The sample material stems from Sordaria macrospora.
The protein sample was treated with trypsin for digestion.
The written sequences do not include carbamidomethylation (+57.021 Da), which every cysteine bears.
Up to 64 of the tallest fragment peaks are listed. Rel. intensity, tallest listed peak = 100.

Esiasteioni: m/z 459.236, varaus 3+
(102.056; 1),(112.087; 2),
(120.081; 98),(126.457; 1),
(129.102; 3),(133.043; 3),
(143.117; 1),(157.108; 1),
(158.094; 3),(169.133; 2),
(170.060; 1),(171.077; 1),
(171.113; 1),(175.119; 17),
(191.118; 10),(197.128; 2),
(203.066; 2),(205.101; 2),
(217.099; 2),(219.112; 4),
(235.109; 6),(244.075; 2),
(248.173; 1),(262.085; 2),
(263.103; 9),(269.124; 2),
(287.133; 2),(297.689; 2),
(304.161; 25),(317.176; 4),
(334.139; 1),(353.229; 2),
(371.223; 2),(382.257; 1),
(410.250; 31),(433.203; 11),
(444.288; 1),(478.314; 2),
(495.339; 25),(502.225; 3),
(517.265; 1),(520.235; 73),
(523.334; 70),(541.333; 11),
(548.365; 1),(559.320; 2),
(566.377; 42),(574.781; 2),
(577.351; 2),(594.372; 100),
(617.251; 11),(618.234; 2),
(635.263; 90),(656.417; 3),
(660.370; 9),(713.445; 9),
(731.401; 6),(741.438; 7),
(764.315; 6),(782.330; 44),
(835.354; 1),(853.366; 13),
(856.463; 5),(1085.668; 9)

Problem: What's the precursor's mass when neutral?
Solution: Neutral mass = 3 × (m/z − 1.00728) = 1374.686 Da.

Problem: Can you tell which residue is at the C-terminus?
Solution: R = arginine.

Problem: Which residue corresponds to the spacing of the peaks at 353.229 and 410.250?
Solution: The gap equals 57.021 and corresponds to glycine (G), which has a residue mass of 57.021.

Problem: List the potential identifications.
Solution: RPVGLAFDSEER (firm, 99%)

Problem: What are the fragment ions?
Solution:
mz,ion
102.056,Imm-E
112.087,Imm-R-17
120.081,Imm-F
143.117,int. GL-28
157.108,y_1-18
158.094,y_1-17
169.133,int. PV-28
171.113,int. GL
175.119,y_1
191.118,int. AF-28
197.128,int. PV
203.066,int. DS
219.112,int. AF
235.109,int. FD-28
263.103,int. FD
287.133,y_2-17
297.689,b_6^2
304.161,y_2
334.139,int. AFD
353.229,b_3
371.223,b_7^2
382.257,a_4
410.250,b_4
433.203,y_3
495.339,a_5
502.225,y_4-18
520.235,y_4
523.334,b_5
566.377,a_6
594.372,b_6
617.251,y_5-18
618.234,y_5-17
635.263,y_5
713.445,a_7
741.438,b_7
764.315,y_6-18
782.330,y_6
835.354,y_7-18
853.366,y_7
856.463,b_8